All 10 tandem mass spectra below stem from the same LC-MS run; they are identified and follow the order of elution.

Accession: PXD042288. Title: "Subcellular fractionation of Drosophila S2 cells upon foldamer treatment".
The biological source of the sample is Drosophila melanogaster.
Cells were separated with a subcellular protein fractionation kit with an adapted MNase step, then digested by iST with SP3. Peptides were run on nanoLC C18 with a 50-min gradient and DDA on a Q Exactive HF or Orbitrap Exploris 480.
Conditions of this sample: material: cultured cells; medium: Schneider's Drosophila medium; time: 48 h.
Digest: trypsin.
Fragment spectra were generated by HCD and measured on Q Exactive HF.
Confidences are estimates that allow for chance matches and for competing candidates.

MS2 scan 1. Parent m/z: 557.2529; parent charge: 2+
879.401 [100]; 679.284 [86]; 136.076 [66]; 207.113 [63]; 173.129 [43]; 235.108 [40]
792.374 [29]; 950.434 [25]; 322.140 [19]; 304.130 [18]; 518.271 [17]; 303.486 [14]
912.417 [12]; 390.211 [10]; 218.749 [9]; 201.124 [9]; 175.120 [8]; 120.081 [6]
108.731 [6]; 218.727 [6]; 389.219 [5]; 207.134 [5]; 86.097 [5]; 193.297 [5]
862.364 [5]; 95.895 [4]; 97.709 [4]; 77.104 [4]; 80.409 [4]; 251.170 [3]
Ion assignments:
175.120	y1 +R
390.211	y3 +SQ
518.271	y4 +Q
679.284	y5 +C[+58.0055]
792.374	y6 +I
879.401	y7 +S
950.434	y8 +A
235.108	b2 +YA
322.140	b3 +S
862.364	y7-17
304.130	b3-18
207.113	a2
173.129	internal SI-28
201.124	internal SI
86.097	immonium L/I
136.076	immonium Y
Proposed sequence: YASIC[+58.0055]QSQR
Probability correct: 90%
Close rivals: n/a

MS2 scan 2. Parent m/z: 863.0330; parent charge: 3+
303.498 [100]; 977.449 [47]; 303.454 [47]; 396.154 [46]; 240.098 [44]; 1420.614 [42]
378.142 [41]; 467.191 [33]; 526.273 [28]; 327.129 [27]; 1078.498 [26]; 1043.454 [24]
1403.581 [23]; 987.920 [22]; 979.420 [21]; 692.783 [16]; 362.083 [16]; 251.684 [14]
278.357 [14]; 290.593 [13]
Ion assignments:
526.273	y4
977.449	y8
1078.498	y9 +T
1420.614	y12 +NNN
987.920	y16^2
240.098	b2 +(pyro)-QQ
327.129	b3 +S
1403.581	y12-17
979.420	y16-17^2
1043.454	y17-17^2
396.154	b4-18
467.191	b5-18
Proposed sequence: (pyro)-QQSSAQNNYYNNNTSSNYHQNK
Probability correct: 90%
Close rivals: n/a

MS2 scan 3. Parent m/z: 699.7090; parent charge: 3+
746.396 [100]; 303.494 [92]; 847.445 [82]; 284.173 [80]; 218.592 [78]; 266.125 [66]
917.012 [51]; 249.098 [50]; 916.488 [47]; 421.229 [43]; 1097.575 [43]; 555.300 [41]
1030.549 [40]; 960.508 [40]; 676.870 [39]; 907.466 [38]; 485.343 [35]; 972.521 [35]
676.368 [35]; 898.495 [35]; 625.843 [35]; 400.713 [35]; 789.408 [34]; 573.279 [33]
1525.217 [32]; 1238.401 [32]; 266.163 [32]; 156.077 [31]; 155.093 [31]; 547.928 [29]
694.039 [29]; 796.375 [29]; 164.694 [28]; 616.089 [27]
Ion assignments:
284.173	y2 +HK
421.229	y3 +H
746.396	y6 +PEV
847.445	y7 +T
960.508	y8 +L
1097.575	y9 +H
916.488	y16^2
266.125	b2 +HQ
573.279	b5 +AVH
400.713	b7^2 +VQ
625.843	b11^2
676.368	b12^2 +T
789.408	b14^2 +PE
907.466	b16^2 +VH
266.163	y2-18
249.098	b2-17
694.039	precursor-17^3
676.870	b12^2 13C
Proposed sequence: HQAVHVQISHLTPEVHHK
Probability correct: 99%
Close rivals: n/a

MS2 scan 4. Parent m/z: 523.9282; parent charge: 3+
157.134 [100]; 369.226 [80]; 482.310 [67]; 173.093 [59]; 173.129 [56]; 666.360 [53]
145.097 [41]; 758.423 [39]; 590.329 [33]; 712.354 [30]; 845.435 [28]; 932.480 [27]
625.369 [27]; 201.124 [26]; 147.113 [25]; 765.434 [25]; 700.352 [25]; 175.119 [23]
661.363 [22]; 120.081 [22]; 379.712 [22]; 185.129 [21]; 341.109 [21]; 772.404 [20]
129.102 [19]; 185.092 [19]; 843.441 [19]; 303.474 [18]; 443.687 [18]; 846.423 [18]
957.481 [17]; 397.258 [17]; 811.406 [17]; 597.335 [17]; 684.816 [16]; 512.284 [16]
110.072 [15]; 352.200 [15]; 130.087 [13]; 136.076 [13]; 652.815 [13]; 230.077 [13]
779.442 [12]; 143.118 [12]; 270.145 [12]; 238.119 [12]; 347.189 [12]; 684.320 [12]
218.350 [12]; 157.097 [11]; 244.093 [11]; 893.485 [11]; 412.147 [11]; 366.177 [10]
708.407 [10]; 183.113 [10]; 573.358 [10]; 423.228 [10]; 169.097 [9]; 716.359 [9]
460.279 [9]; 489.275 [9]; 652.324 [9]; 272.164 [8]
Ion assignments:
147.113	y1 +K
397.258	y3 +HI
512.284	y4 +D
625.369	y5 +L
772.404	y6 +M(ox)
843.441	y7 +A
957.481	y8 +N
185.129	b2 +AL
129.102	y1-18
130.087	y1-17
708.407	y6-64
779.442	y7-64
893.485	y8-64
684.320	y12-18^2
684.816	y12-17^2
157.134	a2
366.177	internal LDH
110.072	immonium H
Proposed sequence: ALQDNANAM(ox)LDHIK
Probability correct: 99%
Close rivals: n/a

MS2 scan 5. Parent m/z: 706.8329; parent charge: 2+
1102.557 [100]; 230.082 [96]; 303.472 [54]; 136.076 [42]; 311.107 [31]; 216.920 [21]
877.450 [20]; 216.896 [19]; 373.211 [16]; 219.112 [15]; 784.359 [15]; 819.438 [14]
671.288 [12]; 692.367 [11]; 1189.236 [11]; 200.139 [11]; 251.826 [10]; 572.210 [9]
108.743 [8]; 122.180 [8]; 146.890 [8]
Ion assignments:
692.367	y6
877.450	y8 +NA
1102.557	y10 +PQ
311.107	b2 +YM[+15.9949]
572.210	internal PQNAC[+58.0055]
136.076	immonium Y
Proposed sequence: YM[+15.9949]PQNAC[+58.0055]VIATK
Probability correct: 90%
Close rivals: n/a

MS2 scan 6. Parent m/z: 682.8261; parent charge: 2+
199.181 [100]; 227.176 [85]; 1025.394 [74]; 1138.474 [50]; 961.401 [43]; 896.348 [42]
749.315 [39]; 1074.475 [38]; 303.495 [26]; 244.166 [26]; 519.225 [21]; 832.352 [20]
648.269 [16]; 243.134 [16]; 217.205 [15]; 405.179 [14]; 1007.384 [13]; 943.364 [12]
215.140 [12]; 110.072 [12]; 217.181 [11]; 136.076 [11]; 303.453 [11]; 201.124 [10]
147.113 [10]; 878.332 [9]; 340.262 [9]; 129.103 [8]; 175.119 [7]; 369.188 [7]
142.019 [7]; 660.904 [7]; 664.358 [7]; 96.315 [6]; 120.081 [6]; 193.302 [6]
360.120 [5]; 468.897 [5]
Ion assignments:
147.113	y1 +K
244.166	y2 +P
405.179	y3 +C[+58.0055]
519.225	y4 +N
648.269	y5 +E
749.315	y6 +T
896.348	y7 +M[+15.9949]
1025.394	y8 +E
1138.474	y9 +I
227.176	b2 +LL
340.262	b3 +I
129.103	y1-18
832.352	y7-64
878.332	y7-18
961.401	y8-64
1007.384	y8-18
1074.475	y9-64
199.181	a2
215.140	internal IE-28
243.134	internal IE
Proposed sequence: LLIEM[+15.9949]TENC[+58.0055]PK
Probability correct: 90%
Close rivals: n/a

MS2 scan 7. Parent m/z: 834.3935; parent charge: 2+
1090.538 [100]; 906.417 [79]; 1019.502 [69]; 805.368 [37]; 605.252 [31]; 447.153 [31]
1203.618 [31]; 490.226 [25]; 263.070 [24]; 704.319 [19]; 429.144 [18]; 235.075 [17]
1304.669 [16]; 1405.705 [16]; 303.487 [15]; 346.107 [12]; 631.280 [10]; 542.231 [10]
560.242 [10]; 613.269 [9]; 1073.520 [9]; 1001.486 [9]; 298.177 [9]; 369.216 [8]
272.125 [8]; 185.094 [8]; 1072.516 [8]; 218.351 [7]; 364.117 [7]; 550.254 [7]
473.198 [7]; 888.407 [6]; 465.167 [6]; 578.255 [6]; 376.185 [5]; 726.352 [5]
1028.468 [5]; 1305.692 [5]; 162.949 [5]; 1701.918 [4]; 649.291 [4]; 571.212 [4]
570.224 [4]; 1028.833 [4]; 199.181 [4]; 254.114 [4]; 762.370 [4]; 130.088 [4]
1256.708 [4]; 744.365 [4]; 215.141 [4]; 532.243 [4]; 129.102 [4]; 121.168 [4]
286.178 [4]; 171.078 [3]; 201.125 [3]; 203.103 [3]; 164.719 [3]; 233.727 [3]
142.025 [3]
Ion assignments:
376.185	y3 +NDK
490.226	y4 +N
605.252	y5 +D
704.319	y6 +V
805.368	y7 +T
906.417	y8 +T
1019.502	y9 +L
1090.538	y10 +A
1203.618	y11 +L
1304.669	y12 +T
1405.705	y13 +T
263.070	b2 +TC[+58.0055]
364.117	b3 +T
465.167	b4 +T
578.255	b5 +L
649.291	b6 +A
762.370	b7 +L
129.102	y1-18
130.088	y1-17
473.198	y4-17
888.407	y8-18
1001.486	y9-18
1073.520	y10-17
346.107	b3-18
447.153	b4-18
560.242	b5-18
631.280	b6-18
744.365	b7-18
235.075	a2
550.254	a5
185.094	internal TT-18
201.125	internal TV
203.103	internal TT
215.141	internal TL
286.178	internal TLA
Proposed sequence: TC[+58.0055]TTLALTTVDNNDK
Probability correct: 90%
Close rivals: n/a

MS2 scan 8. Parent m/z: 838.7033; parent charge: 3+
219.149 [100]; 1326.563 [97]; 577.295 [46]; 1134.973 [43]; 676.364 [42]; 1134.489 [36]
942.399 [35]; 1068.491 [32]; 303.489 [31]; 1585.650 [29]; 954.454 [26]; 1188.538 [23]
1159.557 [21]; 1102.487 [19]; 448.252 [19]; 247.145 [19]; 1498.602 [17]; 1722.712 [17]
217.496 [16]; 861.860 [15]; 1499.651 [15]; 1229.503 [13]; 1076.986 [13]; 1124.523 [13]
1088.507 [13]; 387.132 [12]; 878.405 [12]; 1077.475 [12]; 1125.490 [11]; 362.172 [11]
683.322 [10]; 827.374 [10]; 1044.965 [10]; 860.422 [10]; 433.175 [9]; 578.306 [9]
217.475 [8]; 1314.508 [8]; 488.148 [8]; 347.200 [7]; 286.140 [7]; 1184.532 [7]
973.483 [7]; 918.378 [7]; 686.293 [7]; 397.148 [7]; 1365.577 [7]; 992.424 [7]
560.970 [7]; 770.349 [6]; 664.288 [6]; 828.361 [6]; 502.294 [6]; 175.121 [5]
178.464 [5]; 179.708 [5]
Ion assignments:
175.121	y1 +R
347.200	y3 +AT
448.252	y4 +T
577.295	y5 +E
676.364	y6 +V
954.454	y8 +DY
1068.491	y9 +N
1229.503	y10 +C[+58.0055]
1326.563	y11 +P
1498.602	y13 +GD
1585.650	y14 +S
1722.712	y15 +H
861.860	y15^2
1076.986	y19^2
1134.489	y20^2 +D
247.145	b2 +FV
362.172	b3 +D
1188.538	b11
1044.965	y19-64^2
1102.487	y20-64^2
1125.490	y20-18^2
219.149	a2
286.140	internal DGL
397.148	internal HSGD
433.175	internal DGLM[+15.9949]
488.148	internal DPC[+58.0055]N
Proposed sequence: FVDGLM[+15.9949]IHSGDPC[+58.0055]NDYVETATR
Probability correct: 90%
Close rivals: n/a

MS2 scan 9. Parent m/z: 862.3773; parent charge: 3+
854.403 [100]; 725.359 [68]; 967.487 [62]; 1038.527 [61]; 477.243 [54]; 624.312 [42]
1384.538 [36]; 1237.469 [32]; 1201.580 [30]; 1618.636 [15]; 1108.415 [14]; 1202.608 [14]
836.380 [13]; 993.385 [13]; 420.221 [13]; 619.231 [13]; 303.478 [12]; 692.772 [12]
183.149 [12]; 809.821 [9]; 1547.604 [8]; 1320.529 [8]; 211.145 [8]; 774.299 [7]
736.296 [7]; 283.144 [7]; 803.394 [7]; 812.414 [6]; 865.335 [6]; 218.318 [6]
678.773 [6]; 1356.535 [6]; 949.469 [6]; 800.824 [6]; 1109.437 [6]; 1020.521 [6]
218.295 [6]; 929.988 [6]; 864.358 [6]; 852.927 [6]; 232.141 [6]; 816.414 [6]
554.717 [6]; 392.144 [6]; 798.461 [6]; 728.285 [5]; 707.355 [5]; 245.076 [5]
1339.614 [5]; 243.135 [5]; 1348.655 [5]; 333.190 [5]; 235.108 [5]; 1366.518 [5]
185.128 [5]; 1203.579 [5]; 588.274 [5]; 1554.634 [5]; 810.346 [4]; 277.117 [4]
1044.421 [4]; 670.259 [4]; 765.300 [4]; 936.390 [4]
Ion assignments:
232.141	y2 +GR
333.190	y3 +T
420.221	y4 +S
477.243	y5 +G
624.312	y6 +F
725.359	y7 +T
854.403	y8 +E
967.487	y9 +I
1038.527	y10 +A
1201.580	y11 +Y
1348.655	y12 +F
588.274	b6
864.358	b8 +M(ox)E
1108.415	b10 +ED
554.717	b10^2
1237.469	b11 +E
619.231	b11^2
1384.538	b12 +F
692.772	b12^2
1547.604	b13 +Y
774.299	b13^2
1618.636	b14 +A
809.821	b14^2
707.355	y7-18
949.469	y9-18
1020.521	y10-18
1044.421	b10-64
1320.529	b12-64
1366.518	b12-18
765.300	b13-18^2
1554.634	b14-64
800.824	b14-18^2
1356.535	a12
185.128	internal AI
235.108	internal YA
243.135	internal IE
245.076	internal ED
277.117	internal EF
392.144	internal DEF
Proposed sequence: GGESTRM(ox)EEDEFYAIETFGSTGR
Probability correct: 99%
Close rivals: n/a

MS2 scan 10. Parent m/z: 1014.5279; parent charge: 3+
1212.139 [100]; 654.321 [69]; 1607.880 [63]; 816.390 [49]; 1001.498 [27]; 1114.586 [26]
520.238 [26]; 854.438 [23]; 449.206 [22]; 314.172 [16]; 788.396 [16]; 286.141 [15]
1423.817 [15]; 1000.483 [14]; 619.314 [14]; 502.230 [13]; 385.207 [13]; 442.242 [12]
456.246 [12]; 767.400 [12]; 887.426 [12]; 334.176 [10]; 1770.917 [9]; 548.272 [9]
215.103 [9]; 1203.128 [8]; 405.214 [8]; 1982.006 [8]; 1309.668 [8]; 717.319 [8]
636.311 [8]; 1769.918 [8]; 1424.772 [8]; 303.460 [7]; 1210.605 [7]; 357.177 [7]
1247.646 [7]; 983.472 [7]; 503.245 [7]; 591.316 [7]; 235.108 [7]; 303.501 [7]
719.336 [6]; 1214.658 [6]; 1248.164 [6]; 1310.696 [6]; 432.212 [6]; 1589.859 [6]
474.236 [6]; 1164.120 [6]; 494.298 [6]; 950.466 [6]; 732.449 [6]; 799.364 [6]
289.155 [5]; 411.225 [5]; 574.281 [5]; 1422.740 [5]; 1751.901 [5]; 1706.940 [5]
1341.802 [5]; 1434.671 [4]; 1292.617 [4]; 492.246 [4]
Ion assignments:
442.242	y4
654.321	y6 +PD
767.400	y7 +I
854.438	y8 +S
1001.498	y9 +F
1114.586	y10 +L
1423.817	y13 +PIV
1607.880	y15 +PS
1706.940	y16 +V
1212.139	y23^2
1247.646	y24^2 +A
215.103	b2 +VD
314.172	b3 +V
385.207	b4 +A
548.272	b5 +Y
619.314	b6 +A
1434.671	b14
636.311	y6-18
492.246	y9-18^2
1589.859	y15-18
1203.128	y23-18^2
591.316	a6
235.108	internal AY
286.141	internal DVA
334.176	internal VAY
405.214	internal VAYA
449.206	internal DVAY
494.298	internal PSPIV
502.230	internal PPSGY
Proposed sequence: VDVAYAPPSGYTNVPSPIVLFSIPDGHTK
Probability correct: 99%
Close rivals: n/a